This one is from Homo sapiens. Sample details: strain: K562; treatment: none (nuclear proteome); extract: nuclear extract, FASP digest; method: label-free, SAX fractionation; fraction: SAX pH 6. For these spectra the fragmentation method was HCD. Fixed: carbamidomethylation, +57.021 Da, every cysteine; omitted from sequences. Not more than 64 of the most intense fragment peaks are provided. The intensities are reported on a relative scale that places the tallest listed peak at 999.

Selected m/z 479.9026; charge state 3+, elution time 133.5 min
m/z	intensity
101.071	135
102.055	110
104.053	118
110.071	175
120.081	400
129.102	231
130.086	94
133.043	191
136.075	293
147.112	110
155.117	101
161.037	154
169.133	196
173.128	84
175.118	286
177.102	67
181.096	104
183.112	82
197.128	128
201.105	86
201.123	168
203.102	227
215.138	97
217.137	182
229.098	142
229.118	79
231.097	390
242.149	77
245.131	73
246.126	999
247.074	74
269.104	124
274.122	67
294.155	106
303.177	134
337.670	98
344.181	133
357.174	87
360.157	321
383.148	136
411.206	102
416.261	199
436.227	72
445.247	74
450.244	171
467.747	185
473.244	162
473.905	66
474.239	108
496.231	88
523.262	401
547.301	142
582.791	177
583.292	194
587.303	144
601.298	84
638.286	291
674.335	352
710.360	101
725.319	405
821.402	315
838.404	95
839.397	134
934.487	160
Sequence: CITELFSHFQR
Probability correct: 99%
Chemical formula: C64H96N18O18S
Precursor mass error: -0.8 ppm
Share of listed intensity explained: 53%
Bonds covered: 8 of 10
Protein match: Protein virilizer homolog (VIRMA, Q69YN4)
Residues: 770-780
Neutral mass: 1436.686 Da
Ions assigned:
- 101.071: imm Q
- 102.055: imm E
- 110.071: imm H
- 120.081: imm F
- 133.043: a1
- 175.118: y1
- 197.128: internal IT-H2O
- 203.102: internal TE-CO
- 215.138: internal IT
- 231.097: internal TE
- 246.126: a2
- 274.122: b2
- 294.155: y4²⁺
- 303.177: y2
- 337.670: y5²⁺
- 344.181: internal ITE
- 411.206: y6²⁺
- 450.244: y3
- 467.747: y7²⁺
- 523.262: y8-H2O²⁺
- 582.791: y9²⁺
- 583.292: y9²⁺+i
- 587.303: y4
- 674.335: y5
- 821.402: y6
- 934.487: y7
Likely co-fragmented peptide: LMDLQLSDSNFR, charge 3, m/z 480.24; its peaks: b2 245.131, b3 360.157, y3 436.227, b4 473.244, b5 601.298, y5 638.286, y6 725.319, y7 838.404